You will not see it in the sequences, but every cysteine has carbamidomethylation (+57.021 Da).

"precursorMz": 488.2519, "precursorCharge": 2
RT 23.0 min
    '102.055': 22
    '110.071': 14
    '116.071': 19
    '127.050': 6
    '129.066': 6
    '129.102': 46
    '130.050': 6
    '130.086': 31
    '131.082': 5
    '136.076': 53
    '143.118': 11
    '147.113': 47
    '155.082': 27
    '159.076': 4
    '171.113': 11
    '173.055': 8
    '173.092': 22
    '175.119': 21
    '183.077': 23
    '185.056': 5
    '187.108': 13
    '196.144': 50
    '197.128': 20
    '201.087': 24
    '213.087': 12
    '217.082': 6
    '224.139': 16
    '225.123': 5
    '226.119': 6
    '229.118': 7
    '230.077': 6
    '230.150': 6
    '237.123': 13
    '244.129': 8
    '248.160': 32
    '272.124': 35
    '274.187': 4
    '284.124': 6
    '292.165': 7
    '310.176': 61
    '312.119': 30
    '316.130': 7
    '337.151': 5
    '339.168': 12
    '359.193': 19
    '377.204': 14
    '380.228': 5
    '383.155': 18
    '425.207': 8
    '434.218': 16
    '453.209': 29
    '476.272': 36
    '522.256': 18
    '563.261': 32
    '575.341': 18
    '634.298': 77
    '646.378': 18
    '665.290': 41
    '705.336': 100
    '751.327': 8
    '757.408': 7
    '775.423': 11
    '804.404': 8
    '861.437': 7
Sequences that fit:
1. EAEAVVETK (confident, 99%)
Modifications: none
Intensity explained: 33%
Bonds covered: 7 of 8
Organism: Homo sapiens
Neutral mass: 974.489 Da
Residues whose order the peaks leave open: E1-A2
Explained peaks:
    '102.055': 22 (a1)
    '110.071': 14 (unknown)
    '116.071': 19 (unknown)
    '127.050': 6 (unknown)
    '129.066': 6 (unknown)
    '129.102': 46 (y1-H2O)
    '130.050': 6 (unknown)
    '130.086': 31 (y1-NH3)
    '131.082': 5 (unknown)
    '136.076': 53 (unknown)
    '143.118': 11 (unknown)
    '147.113': 47 (y1)
    '155.082': 27 (unknown)
    '159.076': 4 (unknown)
    '171.113': 11 (unknown)
    '173.055': 8 (unknown)
    '173.092': 22 (a2)
    '175.119': 21 (unknown)
    '183.077': 23 (b2-H2O)
    '185.056': 5 (unknown)
    '187.108': 13 (unknown)
    '196.144': 50 (unknown)
    '197.128': 20 (unknown)
    '201.087': 24 (b2)
    '213.087': 12 (unknown)
    '217.082': 6 (unknown)
    '224.139': 16 (unknown)
    '225.123': 5 (unknown)
    '226.119': 6 (unknown)
    '229.118': 7 (unknown)
    '230.077': 6 (unknown)
    '230.150': 6 (y2-H2O)
    '237.123': 13 (unknown)
    '244.129': 8 (unknown)
    '248.160': 32 (y2)
    '272.124': 35 (unknown)
    '274.187': 4 (unknown)
    '284.124': 6 (unknown)
    '292.165': 7 (unknown)
    '310.176': 61 (unknown)
    '312.119': 30 (b3-H2O)
    '316.130': 7 (unknown)
    '337.151': 5 (unknown)
    '339.168': 12 (unknown)
    '359.193': 19 (y3-H2O)
    '377.204': 14 (y3)
    '380.228': 5 (unknown)
    '383.155': 18 (b4-H2O)
    '425.207': 8 (unknown)
    '434.218': 16 (unknown)
    '453.209': 29 (unknown)
    '476.272': 36 (y4)
    '522.256': 18 (unknown)
    '563.261': 32 (unknown)
    '575.341': 18 (y5)
    '634.298': 77 (unknown)
    '646.378': 18 (y6)
    '665.290': 41 (unknown)
    '705.336': 100 (unknown)
    '751.327': 8 (unknown)
    '757.408': 7 (y7-H2O)
    '775.423': 11 (y7)
    '804.404': 8 (unknown)
    '861.437': 7 (unknown)
Apparently also in the isolation window: GDVAAECVR (2+, m/z 488.73): b2 = 173.055, y1 = 175.119, b3 = 272.124, y2 = 274.187, y3 = 434.218, y4 = 563.261, y5 = 634.298, y6 = 705.336, y7 = 804.404

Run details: The study's record names Homo sapiens and Mus musculus. Sample conditions: material: pancreatic islets. The peptides come from proteins digested with trypsin. Spectra from Q Exactive, fragmentation method HCD.